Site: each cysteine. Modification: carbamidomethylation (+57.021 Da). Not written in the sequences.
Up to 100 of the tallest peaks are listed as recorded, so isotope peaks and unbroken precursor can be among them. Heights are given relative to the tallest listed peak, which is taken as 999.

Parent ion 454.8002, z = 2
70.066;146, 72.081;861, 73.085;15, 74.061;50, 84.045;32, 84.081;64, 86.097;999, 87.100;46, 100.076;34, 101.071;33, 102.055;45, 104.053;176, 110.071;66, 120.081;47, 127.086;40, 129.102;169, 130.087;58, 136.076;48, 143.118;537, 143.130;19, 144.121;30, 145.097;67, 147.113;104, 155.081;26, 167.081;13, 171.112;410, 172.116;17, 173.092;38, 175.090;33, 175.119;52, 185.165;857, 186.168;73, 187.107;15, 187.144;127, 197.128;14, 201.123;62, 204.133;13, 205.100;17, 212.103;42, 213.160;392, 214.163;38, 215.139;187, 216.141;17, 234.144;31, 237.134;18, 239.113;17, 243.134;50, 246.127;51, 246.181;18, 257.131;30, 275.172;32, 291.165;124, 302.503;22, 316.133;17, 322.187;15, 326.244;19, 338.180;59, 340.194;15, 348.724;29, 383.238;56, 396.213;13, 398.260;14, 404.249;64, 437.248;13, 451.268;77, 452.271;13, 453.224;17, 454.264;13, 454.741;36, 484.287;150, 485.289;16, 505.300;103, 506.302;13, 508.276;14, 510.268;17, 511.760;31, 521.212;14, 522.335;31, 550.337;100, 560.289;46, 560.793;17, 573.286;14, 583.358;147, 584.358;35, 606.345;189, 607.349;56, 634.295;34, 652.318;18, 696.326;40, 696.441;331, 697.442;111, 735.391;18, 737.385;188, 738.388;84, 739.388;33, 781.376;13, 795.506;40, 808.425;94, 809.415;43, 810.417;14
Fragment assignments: 86.097 immonium L/I | 72.081 immonium V | 185.165 a2 | 213.160 b2 | 696.441 y6 | 129.102 y1-H2O | 484.287 y4 | 583.358 y5 | 697.442 y6 M+1 | 147.113 y1 | 451.268 LVTH internal | 186.168 a2 M+1 | 110.071 immonium H | 84.081 immonium K-NH3 | 201.123 VT internal | 338.180 VTH internal | 130.087 y1-NH3 | 383.238 y3 | 74.061 immonium T | 87.100 immonium L/I M+1 | 795.506 y7 | 214.163 b2 M+1 | 584.358 y5 M+1 | 348.724 y6++ | 326.244 b3 | 246.181 y2 | 237.134 HV internal | 239.113 TH internal | 485.289 y4 M+1 | 73.085 immonium V M+1 | 398.260 y7++ | 452.271 LVTH internal M+1 | 437.248 VTHV internal
Peptide call: IVLVTHVK - very strong, 99%
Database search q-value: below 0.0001
Protein's organism: Nasonia vitripennis
Order not fixed by the main ion series: none
Likely co-fragmented peptide: VAMTTLGSK/2 at m/z 454.25, with 171.112 b2 | 234.144 y2 | 291.165 y3 | 404.249 y4 | 505.300 y5 | 606.345 y6 | 737.385 y7 | 808.425 y8

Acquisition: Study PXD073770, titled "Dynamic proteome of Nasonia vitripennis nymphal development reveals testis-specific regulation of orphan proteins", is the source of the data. The sample is from Nasonia vitripennis. Proteolysis was carried out with trypsin. Spectra from Q Exactive HF.